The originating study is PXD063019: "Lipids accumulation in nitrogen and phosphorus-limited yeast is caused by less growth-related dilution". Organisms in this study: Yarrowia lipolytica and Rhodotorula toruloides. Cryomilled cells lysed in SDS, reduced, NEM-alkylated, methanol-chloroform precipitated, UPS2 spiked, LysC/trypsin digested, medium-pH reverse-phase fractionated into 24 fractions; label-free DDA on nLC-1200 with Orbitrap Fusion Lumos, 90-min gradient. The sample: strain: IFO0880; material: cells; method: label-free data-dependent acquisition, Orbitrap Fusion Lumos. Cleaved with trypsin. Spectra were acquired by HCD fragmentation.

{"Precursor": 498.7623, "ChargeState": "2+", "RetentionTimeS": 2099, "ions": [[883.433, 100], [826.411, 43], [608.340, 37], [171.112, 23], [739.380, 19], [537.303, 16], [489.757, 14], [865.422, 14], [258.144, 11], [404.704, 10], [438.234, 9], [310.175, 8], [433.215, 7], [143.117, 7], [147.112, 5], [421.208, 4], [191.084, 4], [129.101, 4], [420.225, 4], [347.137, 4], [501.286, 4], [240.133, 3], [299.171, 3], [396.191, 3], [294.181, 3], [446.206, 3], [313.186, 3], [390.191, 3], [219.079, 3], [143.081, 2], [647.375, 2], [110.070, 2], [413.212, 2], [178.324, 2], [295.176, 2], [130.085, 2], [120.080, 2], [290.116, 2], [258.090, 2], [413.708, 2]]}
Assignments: 147.11 = y1+, 310.18 = y2+, 438.23 = y3+, 537.30 = y4+, 608.34 = y5+, 739.38 = y6+, 826.41 = y7+, 413.71 = y7++, 883.43 = y8+, 171.11 = b2+, 258.14 = b3+, 129.10 = y1-H2O+, 130.09 = y1-NH3+, 420.23 = y3-H2O+, 421.21 = y3-NH3+, 404.70 = y7-H2O++, 865.42 = y8-H2O+, 433.22 = y8-H2O++, 240.13 = b3-H2O+, 143.12 = a2+, 489.76 = precursor-H2O++, 191.08 = internal SM-CO, 219.08 = internal SM, 290.12 = internal SMA, 299.17 = internal AVQ, 347.14 = internal GSMA
Suggested sequence: IGSMAVQYK
Match probability: 0.99
Elemental formula: C44H73N11O13S
Error: -1.0 ppm
Intensity explained: 91%
Protein: BTB domain-containing protein (FGENESH: predicted gene_3.413, A0A0K3CFX3)
Measured neutral mass: 995.510 Da